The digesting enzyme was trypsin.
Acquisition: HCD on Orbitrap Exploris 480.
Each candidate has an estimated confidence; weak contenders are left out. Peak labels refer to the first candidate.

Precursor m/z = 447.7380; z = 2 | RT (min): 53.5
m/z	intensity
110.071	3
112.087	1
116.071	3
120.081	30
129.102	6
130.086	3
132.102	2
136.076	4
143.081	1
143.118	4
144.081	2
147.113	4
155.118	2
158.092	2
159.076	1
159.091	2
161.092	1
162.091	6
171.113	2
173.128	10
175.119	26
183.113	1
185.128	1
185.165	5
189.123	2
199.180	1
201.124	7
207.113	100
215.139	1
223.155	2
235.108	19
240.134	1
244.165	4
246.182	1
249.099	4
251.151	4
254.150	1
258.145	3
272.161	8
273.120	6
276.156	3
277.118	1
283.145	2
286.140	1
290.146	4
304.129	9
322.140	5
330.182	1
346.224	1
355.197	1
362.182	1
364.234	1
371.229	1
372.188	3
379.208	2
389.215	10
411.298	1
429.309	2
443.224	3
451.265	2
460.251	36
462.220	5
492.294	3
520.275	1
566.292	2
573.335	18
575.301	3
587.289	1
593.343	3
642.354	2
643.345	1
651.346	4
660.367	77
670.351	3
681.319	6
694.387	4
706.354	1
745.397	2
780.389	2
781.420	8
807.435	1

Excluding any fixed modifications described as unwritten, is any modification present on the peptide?
No reportable modification.

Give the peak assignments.
imm R-NH3 (112.087), imm F (120.081), internal AV-CO (143.118), y1-NH3 (158.092), internal AV (171.113), internal SL-CO (173.128), y1 (175.119), internal SL-H2O (183.113), internal LA (185.128), internal SL (201.124), a2 (207.113), b2 (235.108), internal SLA-H2O (254.150), internal SLA (272.161), y2-NH3 (273.120), internal AVD (286.140), y2 (290.146), b3-H2O (304.129), b3 (322.140), internal SLAV (371.229), y3-NH3 (372.188), y3 (389.215), y4-NH3 (443.224), y4 (460.251), y5 (573.335), y6-H2O (642.354), y6-NH3 (643.345), y6 (660.367), y7 (807.435)

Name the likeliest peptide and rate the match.
SFSLAVDR - confident

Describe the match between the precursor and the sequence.
The calculated m/z is 447.7376, so the error is +0.9 ppm.

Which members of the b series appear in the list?
b2 and b3.

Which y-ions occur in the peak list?
y1, y2, y3, y4, y5, y6 and y7.